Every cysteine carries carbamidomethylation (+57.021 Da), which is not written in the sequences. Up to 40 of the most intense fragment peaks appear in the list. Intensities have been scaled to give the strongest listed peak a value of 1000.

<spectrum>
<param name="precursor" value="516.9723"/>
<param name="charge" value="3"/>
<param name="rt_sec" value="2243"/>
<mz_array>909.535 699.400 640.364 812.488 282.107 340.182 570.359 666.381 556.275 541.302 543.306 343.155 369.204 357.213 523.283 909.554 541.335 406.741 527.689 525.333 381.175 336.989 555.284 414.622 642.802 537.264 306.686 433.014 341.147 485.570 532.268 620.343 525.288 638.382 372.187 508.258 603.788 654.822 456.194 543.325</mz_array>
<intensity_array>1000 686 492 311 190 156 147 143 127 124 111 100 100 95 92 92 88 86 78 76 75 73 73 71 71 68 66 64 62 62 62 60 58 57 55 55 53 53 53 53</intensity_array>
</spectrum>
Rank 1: LKDPSVPIQ[Deamidated]VNLPK (fairly confident, 90%)
PTMs: deamidation on Q9; Elemental formula: C71H121N17O21; Calculated mass: 1547.8923 Da; Precursor error: +1.8 ppm; Intensity explained: 60%; Protein's organism: Caulobacter vibrioides; Order taken from the database: L1-D3, P4-S5, V10-K14
Marked peaks:
- 909.54: y8
- 699.40: y6
- 640.36: b6
- 812.49: y7
- 340.18: b3-NH3
- 570.36: y5
- 666.38: internal PIQ[Deamidated]VNL
- 541.30: b5
- 357.21: b3
- 523.28: b5-H2O
- 406.74: y7^2+

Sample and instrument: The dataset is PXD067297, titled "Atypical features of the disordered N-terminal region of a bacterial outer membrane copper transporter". Species of origin: Caulobacter vibrioides NA1000. Experimental condition: strain: NA1000; medium: PYE. Protease used: trypsin. Tandem mass spectra were obtained on timsTOF Pro.